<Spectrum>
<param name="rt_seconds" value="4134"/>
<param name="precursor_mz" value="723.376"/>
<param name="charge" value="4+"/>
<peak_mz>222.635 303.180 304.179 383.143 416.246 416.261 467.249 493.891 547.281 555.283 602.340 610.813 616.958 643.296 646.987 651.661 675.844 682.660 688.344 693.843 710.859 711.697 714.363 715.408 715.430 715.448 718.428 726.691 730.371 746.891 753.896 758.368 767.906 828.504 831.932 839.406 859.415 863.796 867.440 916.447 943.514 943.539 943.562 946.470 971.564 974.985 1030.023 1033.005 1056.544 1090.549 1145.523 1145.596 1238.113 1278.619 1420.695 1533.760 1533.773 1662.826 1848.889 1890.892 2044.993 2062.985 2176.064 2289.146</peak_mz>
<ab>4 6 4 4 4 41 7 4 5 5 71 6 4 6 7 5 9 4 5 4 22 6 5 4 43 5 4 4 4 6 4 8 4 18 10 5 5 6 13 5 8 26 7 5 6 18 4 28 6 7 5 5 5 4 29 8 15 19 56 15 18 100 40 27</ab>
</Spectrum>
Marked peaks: 2062.985 -> b20, 602.340 -> y5, 1848.889 -> b18, 715.430 -> y6, 416.261 -> y4, 2176.064 -> b21, 1420.695 -> b14, 2289.146 -> b22, 943.539 -> y8, 710.859 -> b14^2, 1662.826 -> b16, 828.504 -> y7, 2044.993 -> b20-18, 1533.773 -> b15, 867.440 -> b17^2, 758.368 -> b8, 303.180 -> y3, 916.447 -> b18-17^2, 555.283 -> b6-18, 688.344 -> b20^3, 1238.113 -> b23^2, 616.958 -> b18^3, 1278.619 -> b12, 730.371 -> a8
Peptide candidates:
1) TATEVANAHHVFAALEADVDILWIGAR, probability 99%
Chemical formula: C130H200N36O39
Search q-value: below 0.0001
Observed mass: 2889.475 Da
Residues the ladder does not order: T1-A8, H9-F12, G25-R27

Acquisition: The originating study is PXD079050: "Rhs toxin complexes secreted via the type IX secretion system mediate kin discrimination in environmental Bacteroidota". This sample is of Chryseobacterium nematophagum origin. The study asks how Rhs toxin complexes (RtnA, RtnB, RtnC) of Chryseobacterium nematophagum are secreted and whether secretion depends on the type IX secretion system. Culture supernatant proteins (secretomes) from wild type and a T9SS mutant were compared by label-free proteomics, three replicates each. Conditions of this sample: material: culture supernatant (secreted proteins); time: overnight culture; extract: TCA precipitation. The peptides result from digestion with trypsin. Acquisition was done on timsTOF HT.